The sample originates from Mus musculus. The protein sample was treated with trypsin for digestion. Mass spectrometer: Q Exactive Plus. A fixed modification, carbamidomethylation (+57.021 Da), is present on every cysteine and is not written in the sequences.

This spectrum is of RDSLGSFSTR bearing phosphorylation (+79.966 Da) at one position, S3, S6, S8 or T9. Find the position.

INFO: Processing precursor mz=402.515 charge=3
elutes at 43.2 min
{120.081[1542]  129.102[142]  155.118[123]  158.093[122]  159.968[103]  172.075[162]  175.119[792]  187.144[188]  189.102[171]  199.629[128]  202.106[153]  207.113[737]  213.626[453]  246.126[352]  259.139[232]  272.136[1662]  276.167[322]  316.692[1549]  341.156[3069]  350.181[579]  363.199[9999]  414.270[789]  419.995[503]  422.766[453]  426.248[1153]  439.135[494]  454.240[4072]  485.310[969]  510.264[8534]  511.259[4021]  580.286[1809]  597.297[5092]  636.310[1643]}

b3 at 439.135 and y5 at 597.297 can be matched with the modification on S3, but not with it on S6. Judged by y3 at 363.199, y4 at 510.264 and y5 at 597.297, the fit is to S3 and not to S8. Putting the modification on S3 matches y3 at 363.199, y4 at 510.264 and y5 at 597.297; putting it on T9 does not. The modification is assigned to S3: RDS[Phospho]LGSFSTR.

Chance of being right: 0.99
What each peak is: 120.081 [immonium F] | 158.093 [y1-NH3] | 175.119 [y1] | 259.139 [y2-NH3] | 272.136 [b2] | 276.167 [y2] | 341.156 [b3-H3PO4] | 363.199 [y3] | 439.135 [b3] | 454.240 [b4-H3PO4] | 510.264 [y4] | 511.259 [b5-H3PO4] | 597.297 [y5] | 636.310 [y6-H2O]